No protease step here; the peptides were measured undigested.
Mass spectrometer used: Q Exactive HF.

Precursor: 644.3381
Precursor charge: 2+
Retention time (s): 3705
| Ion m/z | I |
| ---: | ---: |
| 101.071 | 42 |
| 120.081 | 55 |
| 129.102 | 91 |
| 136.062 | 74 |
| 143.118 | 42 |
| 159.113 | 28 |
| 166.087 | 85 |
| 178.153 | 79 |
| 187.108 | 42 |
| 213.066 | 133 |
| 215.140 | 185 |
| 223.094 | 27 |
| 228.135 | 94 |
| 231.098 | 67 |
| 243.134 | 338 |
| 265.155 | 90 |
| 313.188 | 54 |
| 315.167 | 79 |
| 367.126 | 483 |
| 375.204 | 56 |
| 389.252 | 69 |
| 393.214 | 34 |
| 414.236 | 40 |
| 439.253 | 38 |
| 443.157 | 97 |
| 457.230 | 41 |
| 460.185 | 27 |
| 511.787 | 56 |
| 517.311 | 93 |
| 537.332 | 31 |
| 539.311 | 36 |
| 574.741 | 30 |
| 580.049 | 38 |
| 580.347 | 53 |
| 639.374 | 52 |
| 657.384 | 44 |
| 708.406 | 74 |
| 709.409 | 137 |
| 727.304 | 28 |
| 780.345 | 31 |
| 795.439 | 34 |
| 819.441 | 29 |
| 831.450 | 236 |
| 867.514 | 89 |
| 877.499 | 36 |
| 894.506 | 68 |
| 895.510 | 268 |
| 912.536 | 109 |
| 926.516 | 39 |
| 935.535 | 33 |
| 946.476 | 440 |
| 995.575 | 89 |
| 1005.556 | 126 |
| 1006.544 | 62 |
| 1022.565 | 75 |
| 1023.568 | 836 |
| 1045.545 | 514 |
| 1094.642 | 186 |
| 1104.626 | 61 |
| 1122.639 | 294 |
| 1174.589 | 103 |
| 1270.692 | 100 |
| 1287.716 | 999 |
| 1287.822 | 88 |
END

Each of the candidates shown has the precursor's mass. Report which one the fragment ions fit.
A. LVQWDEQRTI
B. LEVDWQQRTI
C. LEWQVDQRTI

B. Matches (b and y ions) = 3 for A, 8 for B and 5 for C.

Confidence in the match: near certain
Peaks accounted for: [(101.071, "imm. Q"), (215.140, "a2"), (243.134, "b2"), (389.252, "y3"), (457.230, "b4"), (517.311, "y4"), (831.450, "y6"), (946.476, "y7"), (1045.545, "y8"), (1174.589, "y9")]
Likely co-fragmented peptide: PSKGPLQSVQVF, 2+, precursor 643.86. Ions: y1 166.087, y2 265.155, b3 313.188, y3 393.214, b6 580.347, b7 708.406, b8 795.439, b9 894.506, b10 1022.565